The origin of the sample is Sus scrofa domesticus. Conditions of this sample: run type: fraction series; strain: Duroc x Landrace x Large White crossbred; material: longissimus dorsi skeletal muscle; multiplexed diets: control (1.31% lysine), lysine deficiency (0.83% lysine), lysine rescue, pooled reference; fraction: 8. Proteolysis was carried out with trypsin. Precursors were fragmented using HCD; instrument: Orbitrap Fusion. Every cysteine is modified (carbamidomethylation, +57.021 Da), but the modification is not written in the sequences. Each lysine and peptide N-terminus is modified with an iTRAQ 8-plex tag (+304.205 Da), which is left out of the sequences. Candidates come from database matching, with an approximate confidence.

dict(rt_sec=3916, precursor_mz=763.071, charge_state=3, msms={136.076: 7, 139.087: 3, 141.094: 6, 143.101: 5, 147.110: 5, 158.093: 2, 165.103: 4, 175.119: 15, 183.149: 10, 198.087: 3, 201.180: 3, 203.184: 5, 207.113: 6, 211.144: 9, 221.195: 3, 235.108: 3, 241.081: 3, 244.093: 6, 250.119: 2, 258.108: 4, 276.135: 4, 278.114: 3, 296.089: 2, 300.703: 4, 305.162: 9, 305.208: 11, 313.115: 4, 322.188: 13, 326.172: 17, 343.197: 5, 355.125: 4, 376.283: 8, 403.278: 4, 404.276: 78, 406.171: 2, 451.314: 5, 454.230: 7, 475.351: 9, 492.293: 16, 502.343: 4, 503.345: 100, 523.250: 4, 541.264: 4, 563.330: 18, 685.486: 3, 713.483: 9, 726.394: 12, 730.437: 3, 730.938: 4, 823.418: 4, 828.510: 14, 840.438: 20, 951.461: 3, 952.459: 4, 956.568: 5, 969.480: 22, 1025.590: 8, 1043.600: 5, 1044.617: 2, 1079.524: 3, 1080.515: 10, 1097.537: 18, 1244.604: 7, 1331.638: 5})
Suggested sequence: VVPLDQSFQENYAGIFR
Reliability: 0.99
Mods: only the fixed ones
Backbone bonds with an ion: 14 of 16
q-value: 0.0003
Neutral mass: 2286.191 Da
Peak labels:
503.345: b2
404.276: b1
969.480: y8
840.438: y7
1097.537: y9
563.330: y5
326.172: internal-PLD
492.293: y4
175.119: y1
828.510: b5
322.188: y2
726.394: y6
1080.515: y9-NH3
183.149: internal-PL-CO
713.483: b4
305.162: y2-NH3
475.351: a2
211.144: internal-PL
376.283: a1
1025.590: b7-H2O
454.230: internal-PLDQ
1244.604: y10
136.076: immonium Y
207.113: internal-SF-CO
244.093: internal-DQ
1331.638: y11
1043.600: b7
956.568: b6
952.459: y8-NH3
276.135: internal-FQ
541.264: internal-PLDQS
258.108: internal-QE
823.418: y7-NH3
951.461: y8-H2O
1079.524: y9-H2O
235.108: internal-SF
278.114: internal-NY
158.093: y1-NH3
250.119: internal-NY-CO
406.171: internal-NYAG